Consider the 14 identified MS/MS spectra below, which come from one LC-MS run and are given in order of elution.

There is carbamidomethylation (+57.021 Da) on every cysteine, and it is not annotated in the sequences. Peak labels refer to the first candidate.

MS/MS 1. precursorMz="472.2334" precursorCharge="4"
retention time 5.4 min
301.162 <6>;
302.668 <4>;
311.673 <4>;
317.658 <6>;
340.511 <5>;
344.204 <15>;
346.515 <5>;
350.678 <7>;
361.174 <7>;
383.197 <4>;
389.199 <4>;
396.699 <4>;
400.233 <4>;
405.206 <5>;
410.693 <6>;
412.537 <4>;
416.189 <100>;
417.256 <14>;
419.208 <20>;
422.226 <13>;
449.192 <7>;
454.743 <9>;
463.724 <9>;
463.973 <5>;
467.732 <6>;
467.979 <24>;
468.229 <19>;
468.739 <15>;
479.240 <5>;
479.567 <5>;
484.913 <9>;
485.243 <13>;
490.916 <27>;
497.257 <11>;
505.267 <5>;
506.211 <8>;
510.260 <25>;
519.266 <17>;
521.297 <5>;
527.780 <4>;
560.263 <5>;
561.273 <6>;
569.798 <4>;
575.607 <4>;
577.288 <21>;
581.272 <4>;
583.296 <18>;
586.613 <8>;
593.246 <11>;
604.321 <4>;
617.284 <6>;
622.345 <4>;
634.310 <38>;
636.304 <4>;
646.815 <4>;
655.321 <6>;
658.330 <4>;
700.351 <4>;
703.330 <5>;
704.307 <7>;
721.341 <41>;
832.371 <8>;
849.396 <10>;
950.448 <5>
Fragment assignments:
ion	m/z
b(3)	301.162
y(5)(2+)	317.658
b(9)(3+)	346.515
b(6)(2+)	350.678
y(6)(2+)	361.174
b(10)(3+)	389.199
y(3)-NH3	400.233
b(7)-NH3(2+)	410.693
b(4)	416.189
y(3)	417.256
b(7)(2+)	419.208
internal QRH	422.226
p-H2O(4+)	467.732
p-NH3(4+)	467.979
p-NH3(4+) M+1	468.229
b(8)(2+)	468.739
y(12)(3+)	490.916
b(9)-H2O(2+)	510.260
b(9)(2+)	519.266
internal QRHV	521.297
y(4)-NH3	560.263
y(4)	577.288
b(10)(2+)	583.296
y(5)-NH3	617.284
y(5)	634.310
b(12)(2+)	655.321
b(6)	700.351
y(6)-H2O	703.330
y(6)	721.341
y(7)-NH3	832.371
y(7)	849.396
y(8)	950.448
Putative peptide: SGRDQRHVTQSGCNRK [secure]

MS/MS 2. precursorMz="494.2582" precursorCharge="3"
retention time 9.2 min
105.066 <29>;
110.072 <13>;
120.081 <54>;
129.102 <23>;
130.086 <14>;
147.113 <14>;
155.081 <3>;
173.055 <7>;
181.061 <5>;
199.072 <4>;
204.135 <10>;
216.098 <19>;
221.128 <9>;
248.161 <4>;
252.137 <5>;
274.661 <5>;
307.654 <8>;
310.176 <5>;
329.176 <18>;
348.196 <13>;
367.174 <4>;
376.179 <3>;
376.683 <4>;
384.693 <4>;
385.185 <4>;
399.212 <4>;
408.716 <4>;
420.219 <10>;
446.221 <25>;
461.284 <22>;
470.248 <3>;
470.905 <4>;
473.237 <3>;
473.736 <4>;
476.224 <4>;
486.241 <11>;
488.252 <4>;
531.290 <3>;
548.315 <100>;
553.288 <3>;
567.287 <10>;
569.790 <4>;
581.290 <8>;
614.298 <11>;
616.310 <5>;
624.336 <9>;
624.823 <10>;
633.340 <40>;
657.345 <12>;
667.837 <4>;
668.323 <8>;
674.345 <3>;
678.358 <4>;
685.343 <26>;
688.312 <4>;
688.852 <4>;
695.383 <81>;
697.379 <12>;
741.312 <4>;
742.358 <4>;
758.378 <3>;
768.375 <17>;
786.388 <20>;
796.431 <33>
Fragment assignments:
ion	m/z
immonium F	120.081
y(1)-H2O	129.102
y(1)-NH3	130.086
y(1)	147.113
b(2)-NH3	199.072
b(2)	216.098
y(2)	248.161
y(5)(2+)	274.661
b(5)(2+)	307.654
y(6)(2+)	348.196
b(7)-H2O(2+)	384.693
b(7)-NH3(2+)	385.185
internal QNR	399.212
y(4)	461.284
internal NRQA	470.248
b(4)	486.241
p-H2O(3+)	488.252
y(5)-NH3	531.290
y(5)	548.315
b(5)	614.298
y(11)-H2O(2+)	624.336
y(11)-NH3(2+)	624.823
y(11)(2+)	633.340
a(6)	657.345
b(12)(2+)	667.837
y(6)-NH3	678.358
b(6)	685.343
y(12)-NH3(2+)	688.852
y(6)	695.383
b(7)-H2O	768.375
b(7)	786.388
y(7)	796.431
Putative peptide: SQNRQATFSGRTK [secure]

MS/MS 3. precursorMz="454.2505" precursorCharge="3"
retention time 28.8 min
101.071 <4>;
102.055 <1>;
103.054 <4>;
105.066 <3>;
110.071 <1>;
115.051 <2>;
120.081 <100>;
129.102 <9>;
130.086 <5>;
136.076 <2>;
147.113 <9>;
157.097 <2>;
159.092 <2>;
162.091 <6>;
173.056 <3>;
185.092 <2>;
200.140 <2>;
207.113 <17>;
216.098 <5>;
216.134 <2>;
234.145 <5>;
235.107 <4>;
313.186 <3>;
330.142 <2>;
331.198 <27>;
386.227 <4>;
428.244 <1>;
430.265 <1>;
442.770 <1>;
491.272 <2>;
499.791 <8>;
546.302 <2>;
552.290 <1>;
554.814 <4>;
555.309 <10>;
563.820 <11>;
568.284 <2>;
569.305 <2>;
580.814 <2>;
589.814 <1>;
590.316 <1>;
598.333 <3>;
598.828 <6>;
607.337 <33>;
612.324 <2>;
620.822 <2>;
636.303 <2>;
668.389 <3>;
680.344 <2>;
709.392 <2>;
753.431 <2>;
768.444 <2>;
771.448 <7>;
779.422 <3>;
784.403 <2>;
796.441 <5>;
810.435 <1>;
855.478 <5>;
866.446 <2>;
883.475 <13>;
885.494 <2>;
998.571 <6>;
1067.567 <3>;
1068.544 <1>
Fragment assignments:
ion	m/z
immonium Q	101.071
immonium F	120.081
y(1)-H2O	129.102
y(1)-NH3	130.086
y(1)	147.113
y(3)-H2O(2+)	157.097
internal PS	185.092
a(2)	207.113
internal SQ	216.098
y(2)-H2O	216.134
y(2)	234.145
b(2)	235.107
y(3)-H2O	313.186
internal SQN	330.142
y(3)	331.198
y(7)(2+)	386.227
y(4)	430.265
y(8)(2+)	442.770
y(9)(2+)	499.791
y(10)-H2O(2+)	554.814
y(10)-NH3(2+)	555.309
y(10)(2+)	563.820
y(11)-H2O(2+)	598.333
y(11)-NH3(2+)	598.828
y(11)(2+)	607.337
y(7)-H2O	753.431
y(7)	771.448
y(9)	998.571
Putative peptide: FSQNIGRQVPSK [secure]

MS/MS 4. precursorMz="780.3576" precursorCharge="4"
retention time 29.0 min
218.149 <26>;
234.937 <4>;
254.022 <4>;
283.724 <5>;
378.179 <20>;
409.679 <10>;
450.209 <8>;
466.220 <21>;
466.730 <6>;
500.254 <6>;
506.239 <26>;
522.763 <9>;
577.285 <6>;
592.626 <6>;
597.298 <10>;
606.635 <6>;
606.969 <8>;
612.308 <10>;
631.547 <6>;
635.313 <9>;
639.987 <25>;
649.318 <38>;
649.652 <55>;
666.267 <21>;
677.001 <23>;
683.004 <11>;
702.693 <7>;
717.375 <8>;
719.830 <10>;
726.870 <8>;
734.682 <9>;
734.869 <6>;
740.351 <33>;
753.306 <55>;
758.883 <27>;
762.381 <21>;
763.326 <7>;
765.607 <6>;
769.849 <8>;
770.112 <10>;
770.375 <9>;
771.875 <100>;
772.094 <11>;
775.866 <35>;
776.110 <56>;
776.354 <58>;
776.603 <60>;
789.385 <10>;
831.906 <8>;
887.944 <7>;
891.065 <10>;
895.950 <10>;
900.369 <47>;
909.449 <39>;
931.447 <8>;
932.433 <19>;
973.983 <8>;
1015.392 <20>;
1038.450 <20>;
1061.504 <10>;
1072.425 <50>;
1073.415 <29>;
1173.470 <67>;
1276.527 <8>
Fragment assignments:
ion	m/z
y(2)	218.149
y(3)	378.179
b(7)(2+)	409.679
b(3)	450.209
b(8)(2+)	466.220
y(5)	506.239
b(9)(2+)	522.763
b(15)(3+)	606.635
b(15)(3+) M+1	606.969
b(16)(3+)	649.318
b(16)(3+) M+1	649.652
y(6)	666.267
b(17)(3+)	683.004
b(19)(3+)	740.351
y(7)	753.306
p-NH3(4+)	776.110
p-NH3(4+) M+1	776.354
p-NH3(4+) M+2	776.603
b(20)(3+)	789.385
b(14)-H2O(2+)	831.906
y(8)	900.369
b(15)(2+)	909.449
b(8)	931.447
y(9)	1015.392
y(10)	1072.425
y(11)	1173.470
Putative peptide: [Carbamyl]-SYRHSGSLINHRQTHQTGDFSCGACAK [secure]

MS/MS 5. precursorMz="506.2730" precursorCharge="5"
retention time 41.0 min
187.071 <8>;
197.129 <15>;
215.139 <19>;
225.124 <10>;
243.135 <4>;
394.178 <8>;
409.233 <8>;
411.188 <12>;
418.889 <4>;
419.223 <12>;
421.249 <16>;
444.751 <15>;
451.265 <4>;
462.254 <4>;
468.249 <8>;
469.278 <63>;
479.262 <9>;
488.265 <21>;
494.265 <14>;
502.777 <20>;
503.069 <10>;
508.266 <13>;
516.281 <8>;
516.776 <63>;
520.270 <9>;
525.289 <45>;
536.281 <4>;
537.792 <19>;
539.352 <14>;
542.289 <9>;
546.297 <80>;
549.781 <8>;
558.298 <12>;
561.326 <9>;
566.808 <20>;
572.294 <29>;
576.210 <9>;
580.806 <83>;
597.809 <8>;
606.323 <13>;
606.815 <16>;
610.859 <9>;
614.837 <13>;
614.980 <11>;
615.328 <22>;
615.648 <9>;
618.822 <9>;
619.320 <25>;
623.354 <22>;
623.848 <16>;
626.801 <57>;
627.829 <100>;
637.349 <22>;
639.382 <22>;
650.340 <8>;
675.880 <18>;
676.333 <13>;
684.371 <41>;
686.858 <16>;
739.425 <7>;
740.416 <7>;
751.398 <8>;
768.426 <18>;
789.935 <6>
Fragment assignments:
ion	m/z
b(7)(2+)	409.233
y(9)(3+)	418.889
y(6)(2+)	421.249
b(8)(2+)	444.751
b(9)-H2O(2+)	479.262
b(9)(2+)	488.265
y(7)-NH3(2+)	494.265
y(7)(2+)	502.777
b(10)-NH3(2+)	508.266
b(10)(2+)	516.776
y(8)(2+)	546.297
b(11)-NH3(2+)	572.294
b(11)(2+)	580.806
y(9)-H2O(2+)	618.822
y(9)-NH3(2+)	619.320
y(9)(2+)	627.829
b(12)(2+)	637.349
y(10)(2+)	684.371
Putative peptide: [Carbamyl]-RHRGPGLASGQLYSYPARRWR [probable]

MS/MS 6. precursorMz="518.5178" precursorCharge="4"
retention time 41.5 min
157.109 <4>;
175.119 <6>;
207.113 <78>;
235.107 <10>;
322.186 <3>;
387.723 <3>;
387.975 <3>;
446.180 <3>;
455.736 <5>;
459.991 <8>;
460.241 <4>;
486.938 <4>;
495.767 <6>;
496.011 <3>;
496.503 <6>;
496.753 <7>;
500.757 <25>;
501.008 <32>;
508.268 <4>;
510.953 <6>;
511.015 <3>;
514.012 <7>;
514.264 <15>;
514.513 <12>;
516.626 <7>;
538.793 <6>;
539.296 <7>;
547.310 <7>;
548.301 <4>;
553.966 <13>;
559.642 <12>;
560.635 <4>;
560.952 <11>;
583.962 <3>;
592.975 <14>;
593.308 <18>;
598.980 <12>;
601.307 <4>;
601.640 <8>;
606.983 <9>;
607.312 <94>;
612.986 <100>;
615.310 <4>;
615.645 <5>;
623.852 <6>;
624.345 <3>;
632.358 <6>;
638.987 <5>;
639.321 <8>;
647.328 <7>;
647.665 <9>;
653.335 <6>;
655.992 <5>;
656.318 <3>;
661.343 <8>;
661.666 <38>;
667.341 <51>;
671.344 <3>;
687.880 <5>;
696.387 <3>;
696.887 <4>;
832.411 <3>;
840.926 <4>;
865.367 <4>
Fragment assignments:
ion	m/z
y(1)-H2O	157.109
y(1)	175.119
a(2)	207.113
b(2)	235.107
y(2)	322.186
internal CER	446.180
y(14)(4+)	459.991
y(14)(4+) M+1	460.241
y(15)(4+)	500.757
y(15)(4+) M+1	501.008
p-H2O(4+)	514.012
p-NH3(4+)	514.264
p-NH3(4+) M+1	514.513
y(12)(3+)	516.626
y(8)-NH3(2+)	538.793
y(8)-NH3(2+) M+1	539.296
y(8)(2+)	547.310
y(13)(3+)	559.642
b(14)(3+)	583.962
y(14)(3+)	612.986
y(10)-NH3(2+)	623.852
y(10)(2+)	632.358
y(15)(3+)	667.341
y(11)-NH3(2+)	687.880
y(11)(2+)	696.387
y(11)(2+) M+1	696.887
b(7)	865.367
Putative peptide: AYCERQGLSMRQIRFR [secure]

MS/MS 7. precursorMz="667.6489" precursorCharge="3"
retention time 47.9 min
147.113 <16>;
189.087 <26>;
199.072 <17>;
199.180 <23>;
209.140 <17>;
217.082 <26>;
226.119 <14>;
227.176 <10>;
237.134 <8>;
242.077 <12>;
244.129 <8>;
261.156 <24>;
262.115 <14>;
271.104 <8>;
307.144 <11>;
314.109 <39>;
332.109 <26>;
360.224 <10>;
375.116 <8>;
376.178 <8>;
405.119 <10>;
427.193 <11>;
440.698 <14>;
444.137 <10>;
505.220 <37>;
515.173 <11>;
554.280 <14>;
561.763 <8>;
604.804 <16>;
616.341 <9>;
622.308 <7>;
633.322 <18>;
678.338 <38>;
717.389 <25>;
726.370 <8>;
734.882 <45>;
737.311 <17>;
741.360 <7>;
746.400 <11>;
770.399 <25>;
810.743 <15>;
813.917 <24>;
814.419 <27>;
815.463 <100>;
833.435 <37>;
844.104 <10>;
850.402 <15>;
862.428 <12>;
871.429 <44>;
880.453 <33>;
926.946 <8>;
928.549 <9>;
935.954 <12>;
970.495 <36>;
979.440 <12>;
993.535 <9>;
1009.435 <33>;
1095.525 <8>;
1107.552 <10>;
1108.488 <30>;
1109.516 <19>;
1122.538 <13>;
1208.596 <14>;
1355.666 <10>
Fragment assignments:
ion	m/z
y(1)	147.113
b(2)-H2O	242.077
y(2)-NH3	244.129
y(2)	261.156
internal EDS	332.109
y(3)	360.224
b(3)	375.116
b(4)-H2O	444.137
b(5)-H2O	515.173
y(10)(2+)	554.280
y(11)(2+)	604.804
y(6)	633.322
y(12)(2+)	678.338
y(13)-NH3(2+)	726.370
y(13)(2+)	734.882
y(7)	746.400
y(14)(2+)	770.399
y(15)(2+)	813.917
y(15)(2+) M+1	814.419
y(8)	833.435
y(16)-H2O(2+)	862.428
y(16)(2+)	871.429
y(17)-H2O(2+)	926.946
y(17)(2+)	935.954
y(9)	970.495
y(10)	1107.552
y(11)	1208.596
y(12)	1355.666
Putative peptide: [Carbamyl]-SEDSALFTHHSLGSEVNK [secure]

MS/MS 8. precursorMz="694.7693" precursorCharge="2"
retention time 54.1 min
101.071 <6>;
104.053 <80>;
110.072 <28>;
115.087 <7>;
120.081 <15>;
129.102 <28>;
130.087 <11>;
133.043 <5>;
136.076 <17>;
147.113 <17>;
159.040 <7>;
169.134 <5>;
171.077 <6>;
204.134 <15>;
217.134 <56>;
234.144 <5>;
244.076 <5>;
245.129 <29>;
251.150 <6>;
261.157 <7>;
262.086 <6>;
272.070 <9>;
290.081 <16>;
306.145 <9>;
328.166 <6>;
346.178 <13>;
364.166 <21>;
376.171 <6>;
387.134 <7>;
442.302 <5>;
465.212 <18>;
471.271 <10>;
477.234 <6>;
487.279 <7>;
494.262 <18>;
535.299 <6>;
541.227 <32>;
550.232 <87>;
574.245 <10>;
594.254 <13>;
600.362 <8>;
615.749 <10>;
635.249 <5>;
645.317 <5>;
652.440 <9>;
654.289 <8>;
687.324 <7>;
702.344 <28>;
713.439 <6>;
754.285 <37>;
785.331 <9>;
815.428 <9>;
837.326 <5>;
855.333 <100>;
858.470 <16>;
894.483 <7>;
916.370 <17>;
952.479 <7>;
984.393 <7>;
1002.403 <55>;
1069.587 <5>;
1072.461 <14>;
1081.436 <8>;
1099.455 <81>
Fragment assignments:
ion	m/z
immonium M	104.053
immonium F	120.081
y(1)-H2O	129.102
y(1)-NH3	130.087
immonium C(cam)	133.043
y(1)	147.113
b(1)	159.040
y(2)	204.134
internal PF-CO	217.134
internal PF	245.129
a(2)	262.086
b(2)-H2O	272.070
b(2)	290.081
internal PFT-H2O	328.166
internal PFT	346.178
y(3)	364.166
internal MPF	376.171
b(3)	387.134
y(4)	465.212
y(9)-H2O(2+)	541.227
y(9)(2+)	550.232
y(5)	594.254
y(10)(2+)	615.749
b(5)	635.249
y(6)	754.285
y(7)-H2O	837.326
y(7)	855.333
y(8)-H2O	984.393
y(8)	1002.403
y(9)-H2O	1081.436
y(9)	1099.455
Putative peptide: [Carbamyl]-DMPFTCETCGK [secure]

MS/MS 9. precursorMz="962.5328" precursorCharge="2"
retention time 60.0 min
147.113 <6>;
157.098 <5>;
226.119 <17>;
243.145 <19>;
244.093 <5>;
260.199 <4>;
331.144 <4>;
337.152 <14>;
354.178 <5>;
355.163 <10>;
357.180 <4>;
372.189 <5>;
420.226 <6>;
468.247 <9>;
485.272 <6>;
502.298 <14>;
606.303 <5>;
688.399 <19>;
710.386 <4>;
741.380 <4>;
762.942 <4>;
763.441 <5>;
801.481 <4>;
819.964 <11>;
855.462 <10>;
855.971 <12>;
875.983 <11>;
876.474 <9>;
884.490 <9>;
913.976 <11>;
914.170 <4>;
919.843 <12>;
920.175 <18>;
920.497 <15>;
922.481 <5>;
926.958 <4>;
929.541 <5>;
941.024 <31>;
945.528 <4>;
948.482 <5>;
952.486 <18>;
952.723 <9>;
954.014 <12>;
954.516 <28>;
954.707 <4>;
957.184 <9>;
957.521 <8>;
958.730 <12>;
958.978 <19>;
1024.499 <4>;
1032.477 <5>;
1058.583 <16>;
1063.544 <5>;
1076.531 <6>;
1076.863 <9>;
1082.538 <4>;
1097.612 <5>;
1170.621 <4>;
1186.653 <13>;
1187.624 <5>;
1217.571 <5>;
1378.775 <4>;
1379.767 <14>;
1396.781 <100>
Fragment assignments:
ion	m/z
y(1)	147.113
b(1)	157.098
y(2)	260.199
a(3)	372.189
internal PLQE	468.247
y(4)-NH3	485.272
y(4)	502.298
y(6)	688.399
y(13)(2+)	762.942
y(13)(2+) M+1	763.441
y(7)	801.481
y(14)(2+)	819.964
y(15)(2+)	884.490
y(8)	929.541
p-NH3(2+)	954.014
y(9)	1058.583
y(10)	1186.653
y(12)-H2O	1378.775
y(12)-NH3	1379.767
y(12)	1396.781
Putative peptide: [Carbamyl]-IENKPLQEQLSVNQIK [secure]

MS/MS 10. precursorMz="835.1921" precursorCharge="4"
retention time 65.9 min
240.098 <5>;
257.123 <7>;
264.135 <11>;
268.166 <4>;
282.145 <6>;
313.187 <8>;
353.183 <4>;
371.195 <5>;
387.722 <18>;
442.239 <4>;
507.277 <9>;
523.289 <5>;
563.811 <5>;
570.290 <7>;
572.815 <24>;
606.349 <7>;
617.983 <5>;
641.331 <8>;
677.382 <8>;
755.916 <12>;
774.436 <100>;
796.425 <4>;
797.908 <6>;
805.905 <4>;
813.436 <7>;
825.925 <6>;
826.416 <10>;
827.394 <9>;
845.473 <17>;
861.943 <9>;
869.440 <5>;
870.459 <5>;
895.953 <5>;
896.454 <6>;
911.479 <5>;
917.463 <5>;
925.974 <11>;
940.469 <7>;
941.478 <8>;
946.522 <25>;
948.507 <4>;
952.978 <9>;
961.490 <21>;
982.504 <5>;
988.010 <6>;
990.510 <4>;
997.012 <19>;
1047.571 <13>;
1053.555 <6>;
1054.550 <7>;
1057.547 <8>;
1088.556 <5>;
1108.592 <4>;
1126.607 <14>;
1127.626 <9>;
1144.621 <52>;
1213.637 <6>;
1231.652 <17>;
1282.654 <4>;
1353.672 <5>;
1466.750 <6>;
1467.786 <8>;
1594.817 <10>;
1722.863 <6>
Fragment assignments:
ion	m/z
internal QQ	257.123
internal PAV	268.166
b(3)	313.187
internal QEI-H2O	353.183
internal QEI	371.195
y(8)(2+)	387.722
y(5)	507.277
y(12)-H2O(2+)	563.811
b(5)	570.290
y(12)(2+)	572.815
y(6)	606.349
y(7)	677.382
y(8)	774.436
b(13)(2+)	797.908
b(7)	827.394
y(9)	845.473
b(14)(2+)	861.943
b(15)-NH3(2+)	917.463
b(15)(2+)	925.974
b(8)	940.469
b(8) M+1	941.478
y(10)	946.522
b(16)-NH3(2+)	952.978
b(16)(2+)	961.490
b(17)-H2O(2+)	988.010
b(17)(2+)	997.012
y(11)	1047.571
b(18)(2+)	1053.555
b(19)-NH3(2+)	1088.556
y(12)-H2O	1126.607
y(12)	1144.621
y(13)-H2O	1213.637
y(13)	1231.652
b(11)	1353.672
b(12)	1466.750
b(13)	1594.817
b(14)	1722.863
Putative peptide: ALQQEQEIEQRLQQQAALSPTTAPAVSSVSK at M+1 [probable]

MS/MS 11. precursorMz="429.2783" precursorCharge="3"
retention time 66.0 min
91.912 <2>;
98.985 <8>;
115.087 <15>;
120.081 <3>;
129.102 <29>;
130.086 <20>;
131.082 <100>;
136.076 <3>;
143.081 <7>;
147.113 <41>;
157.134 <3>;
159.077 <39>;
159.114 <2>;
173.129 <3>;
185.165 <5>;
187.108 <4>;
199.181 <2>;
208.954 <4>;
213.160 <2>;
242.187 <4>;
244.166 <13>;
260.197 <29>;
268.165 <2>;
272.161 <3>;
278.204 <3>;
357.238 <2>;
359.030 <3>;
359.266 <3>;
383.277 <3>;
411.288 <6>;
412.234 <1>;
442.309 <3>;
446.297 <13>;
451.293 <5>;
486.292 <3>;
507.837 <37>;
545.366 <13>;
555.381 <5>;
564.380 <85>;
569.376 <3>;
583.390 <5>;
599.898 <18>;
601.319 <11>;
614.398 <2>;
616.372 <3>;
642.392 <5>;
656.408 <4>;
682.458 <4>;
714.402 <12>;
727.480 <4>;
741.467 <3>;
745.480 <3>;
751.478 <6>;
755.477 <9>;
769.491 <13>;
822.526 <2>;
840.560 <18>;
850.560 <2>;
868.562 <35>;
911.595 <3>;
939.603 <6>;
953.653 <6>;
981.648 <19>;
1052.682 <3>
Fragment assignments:
ion	m/z
y(1)-H2O	129.102
y(1)-NH3	130.086
a(2)	131.082
y(1)	147.113
b(2)	159.077
internal VS-CO	159.114
internal VL-CO	185.165
internal VS	187.108
internal VL	213.160
y(2)-H2O	242.187
a(3)	244.166
y(2)	260.197
b(3)	272.161
y(3)	359.266
internal LLR	383.277
y(4)	446.297
y(8)(2+)	451.293
y(9)(2+)	507.837
y(5)	545.366
y(10)(2+)	564.380
y(11)(2+)	599.898
a(6)	614.398
b(6)	642.392
b(7)	741.467
y(7)	745.480
b(8)-H2O	822.526
Putative peptide: SALLRTVVSVLK [secure]

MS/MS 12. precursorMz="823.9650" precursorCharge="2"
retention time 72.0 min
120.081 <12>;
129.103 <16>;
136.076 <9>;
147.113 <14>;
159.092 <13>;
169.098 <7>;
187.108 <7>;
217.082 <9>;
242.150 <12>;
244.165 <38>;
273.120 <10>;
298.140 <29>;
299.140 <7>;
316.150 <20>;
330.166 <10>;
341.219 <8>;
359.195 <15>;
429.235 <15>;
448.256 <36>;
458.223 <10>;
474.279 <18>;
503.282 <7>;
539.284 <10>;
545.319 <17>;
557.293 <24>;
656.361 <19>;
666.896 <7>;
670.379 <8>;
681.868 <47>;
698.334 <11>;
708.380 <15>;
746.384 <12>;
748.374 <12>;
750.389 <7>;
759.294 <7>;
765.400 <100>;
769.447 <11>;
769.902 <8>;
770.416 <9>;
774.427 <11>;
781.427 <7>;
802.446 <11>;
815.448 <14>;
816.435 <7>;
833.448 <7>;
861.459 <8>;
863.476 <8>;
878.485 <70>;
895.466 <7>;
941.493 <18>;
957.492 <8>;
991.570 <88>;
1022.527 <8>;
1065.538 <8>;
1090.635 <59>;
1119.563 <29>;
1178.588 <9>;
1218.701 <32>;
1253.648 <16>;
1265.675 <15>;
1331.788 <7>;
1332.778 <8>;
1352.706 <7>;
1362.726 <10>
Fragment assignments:
ion	m/z
y(1)-H2O	129.103
immonium Y	136.076
y(1)	147.113
b(2)-H2O	169.098
b(2)	187.108
internal SE	217.082
internal LQ	242.150
b(3)-H2O	298.140
b(3)	316.150
internal SEL	330.166
internal LQV	341.219
b(4)	429.235
internal SELQ	458.223
y(4)	474.279
b(5)-H2O	539.284
y(5)	545.319
b(5)	557.293
b(6)	656.361
y(6)	708.380
y(7)-NH3	748.374
y(7)	765.400
b(7)	769.447
y(14)(2+)	774.427
p-NH3(2+)	815.448
y(8)-NH3	861.459
y(8)	878.485
y(9)	991.570
y(10)	1090.635
y(11)	1218.701
y(12)	1331.788
Putative peptide: VSELQVLLGYAGRNK [secure]

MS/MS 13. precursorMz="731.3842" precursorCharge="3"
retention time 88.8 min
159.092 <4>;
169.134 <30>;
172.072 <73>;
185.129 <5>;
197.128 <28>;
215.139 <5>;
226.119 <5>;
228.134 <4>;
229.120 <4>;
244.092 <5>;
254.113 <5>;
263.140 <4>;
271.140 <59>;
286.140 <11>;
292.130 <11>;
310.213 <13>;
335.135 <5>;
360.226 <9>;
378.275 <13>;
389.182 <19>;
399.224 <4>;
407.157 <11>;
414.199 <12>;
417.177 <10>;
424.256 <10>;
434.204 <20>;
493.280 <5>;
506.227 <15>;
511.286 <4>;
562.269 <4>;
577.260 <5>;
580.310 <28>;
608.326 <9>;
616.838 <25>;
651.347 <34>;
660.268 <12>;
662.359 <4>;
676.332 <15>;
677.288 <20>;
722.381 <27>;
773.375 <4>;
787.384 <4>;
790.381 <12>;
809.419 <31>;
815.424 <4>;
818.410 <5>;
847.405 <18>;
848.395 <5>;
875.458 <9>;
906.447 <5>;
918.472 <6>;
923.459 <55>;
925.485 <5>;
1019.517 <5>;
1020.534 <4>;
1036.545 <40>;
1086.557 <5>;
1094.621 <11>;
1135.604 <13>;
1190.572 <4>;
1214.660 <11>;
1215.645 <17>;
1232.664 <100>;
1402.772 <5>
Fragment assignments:
ion	m/z
internal PV-CO	169.134
b(1)	172.072
internal PV	197.128
internal LN	228.134
internal DL	229.120
internal QD	244.092
b(2)-NH3	254.113
internal VY	263.140
b(2)	271.140
internal DLG	286.140
internal YQ	292.130
internal IPV	310.213
internal GYN	335.135
y(3)	360.226
internal DLGI	399.224
internal YQD	407.157
internal QDLG	414.199
b(3)-NH3	417.177
internal PVLN	424.256
b(3)	434.204
internal VYQD	506.227
internal PVLNS	511.286
b(4)	562.269
y(5)	580.310
y(12)-NH3(2+)	608.326
y(12)(2+)	616.838
y(6)	651.347
b(5)-NH3	660.268
b(5)	677.288
y(7)	722.381
b(6)	790.381
y(8)	809.419
b(7)	847.405
y(9)-NH3	906.447
y(9)	923.459
y(10)-NH3	1019.517
y(10)	1036.545
y(11)	1135.604
y(12)-H2O	1214.660
y(12)-NH3	1215.645
y(12)	1232.664
y(14)	1402.772
Putative peptide: [Carbamyl]-QVYQDLGIPVLNSAAGYNVK [secure]

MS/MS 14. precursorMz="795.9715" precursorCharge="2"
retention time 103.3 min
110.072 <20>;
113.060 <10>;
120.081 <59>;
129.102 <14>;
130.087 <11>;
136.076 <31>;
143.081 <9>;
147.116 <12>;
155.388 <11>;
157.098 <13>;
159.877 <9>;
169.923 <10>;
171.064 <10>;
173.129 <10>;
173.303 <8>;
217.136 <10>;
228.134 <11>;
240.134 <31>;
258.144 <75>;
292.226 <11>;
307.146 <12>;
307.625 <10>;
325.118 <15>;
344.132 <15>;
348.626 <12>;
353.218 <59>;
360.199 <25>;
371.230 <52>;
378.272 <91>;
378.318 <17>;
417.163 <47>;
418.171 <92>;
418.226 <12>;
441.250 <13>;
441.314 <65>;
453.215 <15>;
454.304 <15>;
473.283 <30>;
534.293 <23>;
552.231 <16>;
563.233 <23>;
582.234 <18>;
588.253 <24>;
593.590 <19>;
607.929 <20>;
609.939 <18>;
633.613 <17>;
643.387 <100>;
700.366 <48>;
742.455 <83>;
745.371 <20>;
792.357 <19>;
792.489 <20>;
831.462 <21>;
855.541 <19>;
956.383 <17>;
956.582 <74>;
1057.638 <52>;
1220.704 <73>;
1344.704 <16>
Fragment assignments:
ion	m/z
a(1)	129.102
immonium Y	136.076
b(1)	157.098
internal LN	228.134
b(2)-H2O	240.134
b(2)	258.144
b(3)-H2O	353.218
y(3)	360.199
b(3)	371.230
y(4)	473.283
b(4)	534.293
y(6)	643.387
y(7)	742.455
b(7)-H2O	831.462
y(8)	855.541
y(9)	956.582
y(10)	1057.638
y(11)	1220.704
Putative peptide: [Carbamyl]-LTIYTTLVGLLNAR [probable]

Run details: Material from Homo sapiens was analysed. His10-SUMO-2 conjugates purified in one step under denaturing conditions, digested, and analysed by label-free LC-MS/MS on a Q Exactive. Recorded for this sample: strain: U2OS; treatment: hydroxyurea; time: 24 h; extract: His10-SUMO-2 conjugate purification (denaturing). The peptides come from proteins digested with trypsin. The experiment used HCD for fragmentation.